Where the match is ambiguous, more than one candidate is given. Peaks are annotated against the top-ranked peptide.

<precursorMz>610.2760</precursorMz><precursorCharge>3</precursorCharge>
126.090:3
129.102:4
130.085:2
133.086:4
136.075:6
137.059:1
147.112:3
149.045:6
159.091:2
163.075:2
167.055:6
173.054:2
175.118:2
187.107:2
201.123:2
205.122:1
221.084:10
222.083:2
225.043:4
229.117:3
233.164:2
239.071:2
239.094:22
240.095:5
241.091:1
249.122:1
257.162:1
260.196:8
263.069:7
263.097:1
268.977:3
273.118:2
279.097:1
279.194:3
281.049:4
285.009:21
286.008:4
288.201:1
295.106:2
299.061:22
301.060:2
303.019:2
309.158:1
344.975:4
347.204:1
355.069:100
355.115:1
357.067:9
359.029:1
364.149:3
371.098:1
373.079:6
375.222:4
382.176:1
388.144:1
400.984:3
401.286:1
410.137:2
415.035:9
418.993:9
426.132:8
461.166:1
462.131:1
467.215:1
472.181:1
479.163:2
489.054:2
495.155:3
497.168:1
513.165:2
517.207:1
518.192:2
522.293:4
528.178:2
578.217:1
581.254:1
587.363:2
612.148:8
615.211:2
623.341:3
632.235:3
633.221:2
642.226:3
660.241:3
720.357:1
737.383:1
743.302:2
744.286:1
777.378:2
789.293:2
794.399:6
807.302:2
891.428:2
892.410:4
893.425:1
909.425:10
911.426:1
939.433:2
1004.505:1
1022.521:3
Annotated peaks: 147.112 is y1 +K, 260.196 is y2 +L, 375.222 is y3 +D, 522.293 is y4 +F, 623.341 is y5 +T, 737.383 is y6 +N, 794.399 is y7 +G, 909.425 is y8 +D, 1022.521 is y9 +L, 263.069 is b2 +M(+15.99)D, 426.132 is b3 +Y, 513.165 is b4 +S, 660.241 is b5 +F, 807.302 is b6 +F, 129.102 is y1-H2O, 130.085 is y1-NH3, 720.357 is y6-NH3, 777.378 is y7-NH3, 891.428 is y8-H2O, 892.410 is y8-NH3, 1004.505 is y9-H2O, 495.155 is b4-H2O, 642.226 is b5-H2O, 743.302 is b6-CH4SO, 789.293 is b6-H2O, 632.235 is a5, 273.118 is GNT internal, 364.149 is TFD internal, 382.176 is SFF internal, 388.144 is DGNT internal, 136.075 is imm. Y
First choice: M(+15.99)DYSFFLDGNTFDLK [99%]
Molecular formula: C84H117N17O27S
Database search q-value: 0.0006
Protein: Larval serum protein 1 beta chain (Lsp1beta, P11996)
Position in protein: 305-319
Taxon: Drosophila melanogaster
Precursor neutral mass: 1827.806 Da
Cleavage: one end was not made by the enzyme
Residues whose order the peaks leave open: M1-D2

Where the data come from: Origin (species): Drosophila melanogaster. Recorded for this sample: material: larval hemolymph; genotype: fat body Mgat2-V5-TurboID (Golgi-targeted); treatment: wing disc ablation. The sample was digested using trypsin. Mass spectrometer Q Exactive, fragmentation HCD.